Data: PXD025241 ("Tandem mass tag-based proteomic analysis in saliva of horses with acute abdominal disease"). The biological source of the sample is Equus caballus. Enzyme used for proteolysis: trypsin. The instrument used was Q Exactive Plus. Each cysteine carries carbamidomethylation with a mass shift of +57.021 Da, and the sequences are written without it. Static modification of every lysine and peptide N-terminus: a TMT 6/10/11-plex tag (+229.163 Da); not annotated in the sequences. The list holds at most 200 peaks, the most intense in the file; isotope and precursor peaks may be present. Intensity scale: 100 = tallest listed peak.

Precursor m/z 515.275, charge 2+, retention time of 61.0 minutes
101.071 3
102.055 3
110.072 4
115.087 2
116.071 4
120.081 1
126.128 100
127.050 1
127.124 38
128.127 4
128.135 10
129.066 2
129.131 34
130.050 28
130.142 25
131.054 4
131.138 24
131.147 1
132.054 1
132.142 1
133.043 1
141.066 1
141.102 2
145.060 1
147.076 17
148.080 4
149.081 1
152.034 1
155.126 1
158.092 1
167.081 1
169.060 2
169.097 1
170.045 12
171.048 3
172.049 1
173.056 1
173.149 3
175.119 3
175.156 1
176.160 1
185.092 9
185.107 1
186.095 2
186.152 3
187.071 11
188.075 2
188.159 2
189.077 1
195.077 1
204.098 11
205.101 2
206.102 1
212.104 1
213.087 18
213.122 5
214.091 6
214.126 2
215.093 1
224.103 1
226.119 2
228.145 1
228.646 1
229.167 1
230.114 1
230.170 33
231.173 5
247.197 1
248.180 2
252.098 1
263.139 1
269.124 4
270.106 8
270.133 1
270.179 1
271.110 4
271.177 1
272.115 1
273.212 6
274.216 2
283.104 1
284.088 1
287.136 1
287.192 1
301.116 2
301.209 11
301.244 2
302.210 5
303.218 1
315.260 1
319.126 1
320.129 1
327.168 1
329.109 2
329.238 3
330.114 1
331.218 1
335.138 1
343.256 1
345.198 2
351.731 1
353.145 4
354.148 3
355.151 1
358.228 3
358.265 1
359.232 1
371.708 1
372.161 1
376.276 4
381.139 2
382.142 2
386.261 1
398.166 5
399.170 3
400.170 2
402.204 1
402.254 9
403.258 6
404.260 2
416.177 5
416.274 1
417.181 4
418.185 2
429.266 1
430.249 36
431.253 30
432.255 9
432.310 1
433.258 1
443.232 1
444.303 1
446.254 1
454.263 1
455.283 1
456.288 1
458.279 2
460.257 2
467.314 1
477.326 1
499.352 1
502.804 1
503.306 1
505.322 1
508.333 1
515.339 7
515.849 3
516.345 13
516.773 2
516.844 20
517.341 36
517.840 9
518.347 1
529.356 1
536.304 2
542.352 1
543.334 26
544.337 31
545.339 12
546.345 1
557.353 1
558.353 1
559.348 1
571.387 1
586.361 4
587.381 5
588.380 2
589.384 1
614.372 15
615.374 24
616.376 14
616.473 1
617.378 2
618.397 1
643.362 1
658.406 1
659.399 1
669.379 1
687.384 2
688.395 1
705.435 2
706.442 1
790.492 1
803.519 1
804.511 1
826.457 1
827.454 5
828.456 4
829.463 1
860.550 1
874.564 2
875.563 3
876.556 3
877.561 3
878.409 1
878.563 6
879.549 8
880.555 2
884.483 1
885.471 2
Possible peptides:
#1 AELAPDGQ (prob. 99%)
Modified residues: only the fixed ones
Molecular formula: C41[13C]4H73N10[15N]O16
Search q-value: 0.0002
Precursor neutral mass: 1028.535 Da
Specificity: one end was not made by the enzyme
Peaks accounted for:
- reporter, 126.13
- reporter, 127.12
- b2, 430.25
- reporter, 129.13
- cleaved tag, 230.17
- b3, 543.33
- reporter, 130.14
- reporter, 131.14
- y1, 147.08
- b4, 614.37
- y2-NH3, 187.07
- b1, 301.21
- y2, 204.10
- reporter, 128.14
- a2, 402.25
- internal PDG, 270.11
- a1, 273.21
- y4, 416.18
- cleaved tag isotope, 231.17
- b1 isotope, 302.21
- y4-H2O, 398.17
- y1 isotope, 148.08
- reporter, 128.13
- imm. Q, 101.07
- imm. E, 102.06
- y2 isotope, 205.10
- y2-NH3 isotope, 188.08
- a1 isotope, 274.22
- y1-H2O, 129.07
- y3-H2O, 301.12
- reporter isotope, 132.14
- y3, 319.13
- y1 2nd isotope, 149.08
- b6, 826.46
- reporter, 131.15
- y2-NH3 2nd isotope, 189.08
- y2 2nd isotope, 206.10